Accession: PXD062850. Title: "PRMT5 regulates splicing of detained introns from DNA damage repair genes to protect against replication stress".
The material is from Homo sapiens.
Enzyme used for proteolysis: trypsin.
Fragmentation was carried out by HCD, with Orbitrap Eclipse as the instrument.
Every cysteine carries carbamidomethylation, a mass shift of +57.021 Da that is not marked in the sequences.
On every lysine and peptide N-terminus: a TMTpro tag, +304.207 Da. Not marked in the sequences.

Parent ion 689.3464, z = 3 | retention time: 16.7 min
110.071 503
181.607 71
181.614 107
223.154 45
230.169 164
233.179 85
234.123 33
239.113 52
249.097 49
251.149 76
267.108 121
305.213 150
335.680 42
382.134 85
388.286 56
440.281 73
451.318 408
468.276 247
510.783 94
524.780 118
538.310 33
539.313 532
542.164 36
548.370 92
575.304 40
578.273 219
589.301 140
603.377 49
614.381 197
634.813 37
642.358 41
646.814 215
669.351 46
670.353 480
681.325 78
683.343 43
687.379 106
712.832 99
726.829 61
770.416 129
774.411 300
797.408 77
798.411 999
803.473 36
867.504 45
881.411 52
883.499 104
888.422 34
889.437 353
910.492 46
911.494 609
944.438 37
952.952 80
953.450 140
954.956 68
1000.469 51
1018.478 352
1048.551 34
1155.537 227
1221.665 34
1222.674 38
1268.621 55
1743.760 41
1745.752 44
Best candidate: YAMQLHEDCYK
Chance of being right: 99%
Monoisotopic mass: 2065.0258 Da; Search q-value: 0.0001; Order not shown by the fragments: none
Peak labels: 451.318: y1 | 614.381: y2 | 774.411: y3 | 889.437: y4 | 1018.478: y5 | 1155.537: y6 | 578.273: y6^2+ | 1268.621: y7 | 634.813: y7^2+ | 468.276: b1 | 539.313: b2 | 670.353: b3 | 798.411: b4 | 911.494: b5 | 1048.551: b6 | 524.780: b6^2+ | 589.301: b7^2+ | 646.814: b8^2+ | 726.829: b9^2+ | 1000.469: y5-H2O | 440.281: a1 | 642.358: a3 | 770.416: a4 | 883.499: a5 | 683.343: prec-H2O^3+ | 223.154: internal LH-CO | 239.113: internal HE-CO | 249.097: internal HE-H2O | 251.149: internal LH | 267.108: internal HE | 382.134: internal HED | 542.164: internal HEDC | 110.071: Imm-H | 305.213: tag ion